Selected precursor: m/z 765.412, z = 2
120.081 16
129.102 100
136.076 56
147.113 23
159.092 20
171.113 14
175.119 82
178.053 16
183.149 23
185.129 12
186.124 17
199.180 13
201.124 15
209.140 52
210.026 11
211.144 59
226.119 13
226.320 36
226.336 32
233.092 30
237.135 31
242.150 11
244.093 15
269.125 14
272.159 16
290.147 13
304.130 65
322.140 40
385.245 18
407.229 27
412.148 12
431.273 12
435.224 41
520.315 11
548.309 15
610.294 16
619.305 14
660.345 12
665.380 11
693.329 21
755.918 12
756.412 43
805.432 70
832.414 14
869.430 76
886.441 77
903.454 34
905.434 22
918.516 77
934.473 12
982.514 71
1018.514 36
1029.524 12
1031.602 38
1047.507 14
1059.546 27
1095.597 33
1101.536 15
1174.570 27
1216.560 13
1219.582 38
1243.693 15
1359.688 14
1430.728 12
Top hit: YSALILGM[Oxidation]AYGAKR, 0.99
Modified residues: oxidation on M8
Theoretical neutral mass: 1528.8072 Da
Protein: ATP synthase F(0) complex subunit e, mitochondrial (Atp5me, P29419)
Residues: 16-29
Protein's organism: Rattus norvegicus
Measured neutral mass: 1528.809 Da
Order not shown by the fragments: Y1-A3, G7-Y10, G11-K13
Ion assignments: Y immonium 136.08, y1 175.12, b2-H2O 233.09, int(SAL) 272.16, b3-H2O 304.13, b3 322.14, int(SALI) 385.25, a4 407.23, y4 431.27, b4 435.22, a5 520.32, b5 548.31, precursor-H2O^2 756.41, y8-CH4SO 805.43, y8 869.43, y9-CH4SO 918.52, y9 982.51, y10-CH4SO 1031.60, y10 1095.60

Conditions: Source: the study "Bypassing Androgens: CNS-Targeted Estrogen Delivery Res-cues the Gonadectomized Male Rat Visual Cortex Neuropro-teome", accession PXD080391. The sample was prepared from Rattus norvegicus. The sample: strain: Brown Norway; material: visual cortex; treatment: orchiectomy. enzyme=trypsin. Run on Orbitrap Exploris 480.